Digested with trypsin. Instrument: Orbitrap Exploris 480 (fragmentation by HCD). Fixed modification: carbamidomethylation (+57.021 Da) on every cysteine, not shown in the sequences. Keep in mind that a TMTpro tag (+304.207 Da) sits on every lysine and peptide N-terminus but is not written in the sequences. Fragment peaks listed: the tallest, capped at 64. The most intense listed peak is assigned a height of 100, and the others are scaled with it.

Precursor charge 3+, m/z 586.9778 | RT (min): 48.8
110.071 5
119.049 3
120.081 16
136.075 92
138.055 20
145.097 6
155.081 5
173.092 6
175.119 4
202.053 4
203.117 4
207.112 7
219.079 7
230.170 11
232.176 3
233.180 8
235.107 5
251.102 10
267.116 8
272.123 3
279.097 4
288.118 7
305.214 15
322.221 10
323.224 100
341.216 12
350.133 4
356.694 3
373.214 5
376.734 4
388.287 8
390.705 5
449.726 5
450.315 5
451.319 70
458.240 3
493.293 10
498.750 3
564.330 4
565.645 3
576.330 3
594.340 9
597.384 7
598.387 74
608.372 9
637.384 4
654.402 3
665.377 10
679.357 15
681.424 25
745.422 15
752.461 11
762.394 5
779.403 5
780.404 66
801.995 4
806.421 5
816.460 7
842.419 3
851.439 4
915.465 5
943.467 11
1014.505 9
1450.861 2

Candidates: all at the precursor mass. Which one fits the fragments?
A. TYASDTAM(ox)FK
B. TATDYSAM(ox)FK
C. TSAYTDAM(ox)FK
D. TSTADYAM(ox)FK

Choice D, TSTADYAM(ox)FK. Matched ions (b and y): 8 for A, 7 for B, 9 for C and 11 for D.

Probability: 0.99
Fragment annotation: 451.319 -> y1, 598.387 -> y2, 745.422 -> y3, 373.214 -> y3^2, 816.460 -> y4, 493.293 -> b2, 594.340 -> b3, 665.377 -> b4, 780.404 -> b5, 943.467 -> b6, 1014.505 -> b7, 681.424 -> y3-64, 341.216 -> y3-64^2, 752.461 -> y4-64, 576.330 -> b3-18, 762.394 -> b5-18, 637.384 -> a4, 565.645 -> parent-64^3, 145.097 -> TA-28 internal, 155.081 -> TA-18 internal, 173.092 -> TA internal, 207.112 -> YA-28 internal, 219.079 -> AM(ox) internal, 235.107 -> YA internal, 251.102 -> DY-28 internal, 279.097 -> DY internal, 288.118 -> TAD internal, 350.133 -> ADY internal, 120.081 -> imm. F, 136.075 -> imm. Y, 305.214 -> cleaved tag